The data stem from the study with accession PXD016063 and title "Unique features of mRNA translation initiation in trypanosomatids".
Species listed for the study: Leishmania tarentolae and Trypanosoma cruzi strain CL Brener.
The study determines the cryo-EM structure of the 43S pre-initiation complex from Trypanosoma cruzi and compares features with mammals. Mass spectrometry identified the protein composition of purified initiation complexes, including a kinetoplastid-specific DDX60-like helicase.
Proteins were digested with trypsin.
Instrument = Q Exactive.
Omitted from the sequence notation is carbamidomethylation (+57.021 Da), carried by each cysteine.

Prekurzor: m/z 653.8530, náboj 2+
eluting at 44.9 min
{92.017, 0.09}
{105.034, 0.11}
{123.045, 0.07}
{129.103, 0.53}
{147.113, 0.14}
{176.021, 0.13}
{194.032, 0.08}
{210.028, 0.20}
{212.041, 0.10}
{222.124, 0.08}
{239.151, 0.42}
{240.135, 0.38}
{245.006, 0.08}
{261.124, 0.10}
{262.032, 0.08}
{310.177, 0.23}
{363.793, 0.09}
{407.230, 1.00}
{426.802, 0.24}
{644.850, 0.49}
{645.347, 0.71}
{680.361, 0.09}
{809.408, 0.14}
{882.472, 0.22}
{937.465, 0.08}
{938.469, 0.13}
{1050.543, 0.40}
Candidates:
#1 QKLQESSVPYK (almost certain, 99%)
Formula: C58H95N15O19
Monoisotopic mass: 1305.6929 Da
Error: -1.1 ppm
Intensity explained: 77%
Bonds covered: 7 of 10
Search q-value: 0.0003
Marked peaks: 129.103 [y_1-H2O], 147.113 [y_1], 239.151 [b_2-H2O], 240.135 [b_2-NH3], 261.124 [internal PY], 310.177 [y_2], 407.230 [y_3], 644.850 [precursor-H2O++], 645.347 [precursor-NH3++], 680.361 [y_6], 809.408 [y_7], 882.472 [b_8-H2O], 937.465 [y_8], 1050.543 [y_9]